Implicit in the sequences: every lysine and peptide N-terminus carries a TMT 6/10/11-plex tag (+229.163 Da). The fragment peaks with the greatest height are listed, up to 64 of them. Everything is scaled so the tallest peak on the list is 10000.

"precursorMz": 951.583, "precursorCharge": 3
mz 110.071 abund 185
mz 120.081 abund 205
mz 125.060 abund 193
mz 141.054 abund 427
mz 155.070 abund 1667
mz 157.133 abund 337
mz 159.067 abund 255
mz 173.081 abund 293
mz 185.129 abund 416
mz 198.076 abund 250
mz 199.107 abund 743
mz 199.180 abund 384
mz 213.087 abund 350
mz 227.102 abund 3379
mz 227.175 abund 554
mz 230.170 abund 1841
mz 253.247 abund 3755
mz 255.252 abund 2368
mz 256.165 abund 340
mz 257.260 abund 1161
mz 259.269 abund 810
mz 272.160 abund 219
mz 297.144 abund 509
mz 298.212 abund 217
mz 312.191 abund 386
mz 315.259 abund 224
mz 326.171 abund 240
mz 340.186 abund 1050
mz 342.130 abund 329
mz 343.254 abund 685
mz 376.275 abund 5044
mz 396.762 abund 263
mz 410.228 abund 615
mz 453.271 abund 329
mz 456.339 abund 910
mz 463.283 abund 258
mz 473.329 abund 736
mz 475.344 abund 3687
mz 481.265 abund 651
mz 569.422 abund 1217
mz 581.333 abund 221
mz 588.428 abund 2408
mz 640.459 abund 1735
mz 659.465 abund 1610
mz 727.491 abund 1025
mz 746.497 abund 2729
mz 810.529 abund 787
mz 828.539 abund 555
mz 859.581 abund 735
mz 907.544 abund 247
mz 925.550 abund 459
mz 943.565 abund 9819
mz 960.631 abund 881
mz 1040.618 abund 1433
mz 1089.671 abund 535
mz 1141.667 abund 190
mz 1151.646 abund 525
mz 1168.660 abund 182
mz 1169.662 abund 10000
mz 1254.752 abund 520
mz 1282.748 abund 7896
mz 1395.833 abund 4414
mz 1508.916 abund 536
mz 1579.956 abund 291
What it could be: {"LLLASTDPEILIAALETLSALVK": "almost certain, 99%"}
Mods: only the fixed ones; Formula: C126[13C]8H232N26[15N]2O38; Calculated mass: 2851.7291 Da; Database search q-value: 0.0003; Protein's organism: Pisum sativum; Neutral mass: 2851.727 Da; Stretches of unproven order: A14-L15
Peak annotations: 157.13 is LA-28 internal; 185.13 is LA internal; 199.11 is PE-28 internal; 199.18 is LL-28 internal; 213.09 is DP internal; 227.10 is PE internal; 227.18 is LL internal; 230.17 is intact tag; 256.17 is IAA internal; 272.16 is LAS internal; 298.21 is LLA internal; 315.26 is a1; 340.19 is PEI internal; 342.13 is DPE internal; 343.25 is b1; 376.28 is y1; 453.27 is PEIL internal; 456.34 is b2; 475.34 is y2; 569.42 is b3; 588.43 is y3; 640.46 is b4; 659.47 is y4; 727.49 is b5; 746.50 is y5; 810.53 is b6-18; 828.54 is b6; 859.58 is y6; 925.55 is b7-18; 943.57 is b7; 960.63 is y7; 1040.62 is b8; 1089.67 is y8; 1141.67 is a9; 1151.65 is b9-18; 1169.66 is b9; 1254.75 is a10; 1282.75 is b10; 1395.83 is b11; 1508.92 is b12; 1579.96 is b13

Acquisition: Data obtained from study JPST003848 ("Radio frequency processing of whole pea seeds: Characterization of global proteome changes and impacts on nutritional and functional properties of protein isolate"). The specimen is from Lathyrus oleraceus subsp. oleraceus. Recorded for this sample: material: seed protein isolate. The digesting enzyme was trypsin. The measurements were made on Q Exactive.